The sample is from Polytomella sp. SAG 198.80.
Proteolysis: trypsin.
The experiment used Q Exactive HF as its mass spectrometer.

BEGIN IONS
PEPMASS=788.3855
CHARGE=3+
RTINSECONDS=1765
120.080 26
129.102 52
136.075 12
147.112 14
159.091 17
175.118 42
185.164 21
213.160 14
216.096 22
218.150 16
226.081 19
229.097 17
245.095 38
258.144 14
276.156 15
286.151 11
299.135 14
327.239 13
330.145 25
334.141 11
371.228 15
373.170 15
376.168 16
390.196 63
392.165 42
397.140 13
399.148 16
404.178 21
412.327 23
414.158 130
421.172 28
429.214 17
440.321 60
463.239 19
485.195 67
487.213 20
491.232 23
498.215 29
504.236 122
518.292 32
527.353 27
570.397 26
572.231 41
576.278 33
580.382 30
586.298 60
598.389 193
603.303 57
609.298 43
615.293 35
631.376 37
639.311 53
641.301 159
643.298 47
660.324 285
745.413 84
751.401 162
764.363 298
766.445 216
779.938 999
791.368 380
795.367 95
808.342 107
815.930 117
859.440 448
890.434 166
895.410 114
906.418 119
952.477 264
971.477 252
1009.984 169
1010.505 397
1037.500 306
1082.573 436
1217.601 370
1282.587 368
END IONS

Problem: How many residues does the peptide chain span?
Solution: The peptide is 22 residues long.

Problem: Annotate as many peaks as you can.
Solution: 120.080: imm(F), 129.102: y1-H2O+, 147.112: y1+, 258.144: y2-H2O+, 276.156: y2+, 299.135: int(PSN), 327.239: b3+, 371.228: int(VISA), 373.170: y3-NH3+, 390.196: y3+, 412.327: a4+, 414.158: int(PSND), 440.321: b4+, 485.195: int(PSNDA), 487.213: y4-NH3+, 491.232: int(PM[+15.9949]FV), 504.236: y4+, 527.353: b5+, 570.397: a6+, 580.382: b6-H2O+, 598.389: b6+, 603.303: y5+, 609.298: y11-CH4SO++, 641.301: y11++, 643.298: y6-NH3+, 660.324: y6+, 791.368: y7+, 890.434: y8+, 1037.500: y9+, 1082.573: b11+

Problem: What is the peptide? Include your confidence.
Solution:
1) KVVISAPSNDAPM[+15.9949]FVMGVNNEK (99%)

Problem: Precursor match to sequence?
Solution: The expected m/z is 788.3960, making the error -13.3 ppm.

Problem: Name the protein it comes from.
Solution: Glyceraldehyde-3-phosphate dehydrogenase (PPAR00522_LOCUS9514, A0A7S0V1G1, Polytomella parva), residues 145 to 166; it is shared, with other genes numbering 1.

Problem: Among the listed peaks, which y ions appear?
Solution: y1, y2, y3, y4, y5, y6, y7, y8, y9 and y11.